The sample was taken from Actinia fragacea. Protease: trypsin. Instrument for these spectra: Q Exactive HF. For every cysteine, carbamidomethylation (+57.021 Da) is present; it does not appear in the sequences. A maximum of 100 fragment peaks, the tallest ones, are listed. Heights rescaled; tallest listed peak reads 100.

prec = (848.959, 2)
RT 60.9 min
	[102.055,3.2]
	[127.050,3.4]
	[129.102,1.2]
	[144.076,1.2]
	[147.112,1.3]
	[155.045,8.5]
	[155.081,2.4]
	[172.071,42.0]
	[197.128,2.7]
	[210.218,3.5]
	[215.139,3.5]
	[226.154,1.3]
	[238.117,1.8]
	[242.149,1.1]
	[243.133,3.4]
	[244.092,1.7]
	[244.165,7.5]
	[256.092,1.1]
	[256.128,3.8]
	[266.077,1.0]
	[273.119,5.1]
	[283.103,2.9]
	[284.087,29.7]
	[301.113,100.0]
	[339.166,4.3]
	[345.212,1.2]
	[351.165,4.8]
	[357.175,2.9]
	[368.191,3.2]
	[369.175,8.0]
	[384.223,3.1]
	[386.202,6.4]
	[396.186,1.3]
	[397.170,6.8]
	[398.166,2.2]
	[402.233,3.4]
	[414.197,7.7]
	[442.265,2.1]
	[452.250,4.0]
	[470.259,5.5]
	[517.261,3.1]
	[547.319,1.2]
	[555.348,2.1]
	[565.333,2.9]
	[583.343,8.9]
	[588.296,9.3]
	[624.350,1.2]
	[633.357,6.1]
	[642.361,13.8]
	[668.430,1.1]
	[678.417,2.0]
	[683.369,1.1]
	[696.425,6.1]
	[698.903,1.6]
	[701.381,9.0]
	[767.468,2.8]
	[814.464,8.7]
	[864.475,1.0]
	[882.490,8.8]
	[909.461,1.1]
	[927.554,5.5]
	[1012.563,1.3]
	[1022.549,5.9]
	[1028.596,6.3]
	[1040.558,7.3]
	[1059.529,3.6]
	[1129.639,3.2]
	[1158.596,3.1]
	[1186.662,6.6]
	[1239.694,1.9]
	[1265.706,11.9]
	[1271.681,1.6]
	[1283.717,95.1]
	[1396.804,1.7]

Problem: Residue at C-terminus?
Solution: Lysine, K.

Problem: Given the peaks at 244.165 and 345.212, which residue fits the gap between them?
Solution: Observed 101.047, residue mass 101.048, matched to threonine (T).

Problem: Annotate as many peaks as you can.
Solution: 301.113 (b3); 1283.717 (y13); 172.071 (b2); 284.087 (b3-NH3); 642.361 (y13²⁺); 1265.706 (y13-H2O); 588.296 (y6); 701.381 (y7); 583.343 (internal PGTTLL); 814.464 (y8); 155.045 (b2-NH3); 414.197 (b4); 244.165 (y2); 397.170 (b4-NH3); 1186.662 (y12); 386.202 (a4); 1028.596 (y10); 633.357 (y13-H2O²⁺); 470.259 (internal PGTTL); 927.554 (y9); 273.119 (a3); 339.166 (internal NEI-H2O); 256.128 (internal PGT); 215.139 (internal TL); 243.133 (internal EI); 402.233 (y4); 102.055 (immonium E); 1129.639 (y11); 384.223 (y4-H2O); 517.261 (y5); 283.103 (b3-H2O); 357.175 (internal NEI); 197.128 (internal TL-H2O); 155.081 (internal PG); 238.117 (internal PGT-H2O); 1396.804 (y14); 244.092 (internal NE); 698.903 (y14²⁺); 396.186 (b4-H2O); 147.112 (y1); 226.154 (y2-H2O); 345.212 (y3); 129.102 (y1-H2O); 144.076 (a2); 683.369 (y7-H2O)

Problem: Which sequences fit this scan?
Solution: GNEIPGTTLLIADGTPK, 99%

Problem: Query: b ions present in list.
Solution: b2, b3 and b4.

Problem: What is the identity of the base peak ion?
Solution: m/z 301.113 is assigned as b3, that is, the first 3 residues (GNE), charge 1+.

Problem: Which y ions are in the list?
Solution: y1, y2, y3, y4, y5, y6, y7, y8, y9, y10, y11, y12, y13 and y14.

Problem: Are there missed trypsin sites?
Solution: No.